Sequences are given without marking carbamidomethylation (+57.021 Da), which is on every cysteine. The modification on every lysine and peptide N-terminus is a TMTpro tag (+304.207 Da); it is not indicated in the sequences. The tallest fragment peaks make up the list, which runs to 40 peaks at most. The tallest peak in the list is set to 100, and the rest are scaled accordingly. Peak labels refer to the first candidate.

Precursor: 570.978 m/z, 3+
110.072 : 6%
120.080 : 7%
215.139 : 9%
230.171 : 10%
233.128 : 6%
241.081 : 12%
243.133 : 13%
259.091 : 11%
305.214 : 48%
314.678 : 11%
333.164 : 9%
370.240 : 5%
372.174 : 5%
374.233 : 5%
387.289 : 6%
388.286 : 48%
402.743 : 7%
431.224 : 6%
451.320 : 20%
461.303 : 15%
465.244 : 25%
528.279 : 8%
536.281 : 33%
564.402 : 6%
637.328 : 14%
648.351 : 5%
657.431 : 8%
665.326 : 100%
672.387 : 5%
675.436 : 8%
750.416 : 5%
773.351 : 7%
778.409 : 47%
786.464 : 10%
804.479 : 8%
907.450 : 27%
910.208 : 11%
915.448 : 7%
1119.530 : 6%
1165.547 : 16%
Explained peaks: [(451.320, "y1+"), (564.402, "y2+"), (675.436, "y3+"), (804.479, "y4+"), (402.743, "y4++"), (465.244, "b1+"), (536.281, "b2+"), (665.326, "b3+"), (778.409, "b4+"), (907.450, "b5+"), (657.431, "y3-H2O+"), (786.464, "y4-H2O+"), (637.328, "a3+"), (750.416, "a4+"), (215.139, "int(EL-CO)"), (241.081, "int(EE[-18.0106])"), (243.133, "int(EL)"), (259.091, "int(EE)"), (372.174, "int(ELE)"), (305.214, "cleaved tag")]
First choice: CAELEEE[-18.0106]LK (moderate, 80%); CAELEE[-18.0106]ELK (very low, 10%)
These differ only in where the modification sits.
Precursor neutral mass: 1709.912 Da

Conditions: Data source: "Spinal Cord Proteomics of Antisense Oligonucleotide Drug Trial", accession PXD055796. Organism: Homo sapiens. Sample conditions: run type: fraction series; material: spinal cord tissue; extract: high-pH reversed-phase peptide fraction; fraction: 43. Proteins were digested with trypsin. Instrument: Orbitrap Astral, HCD.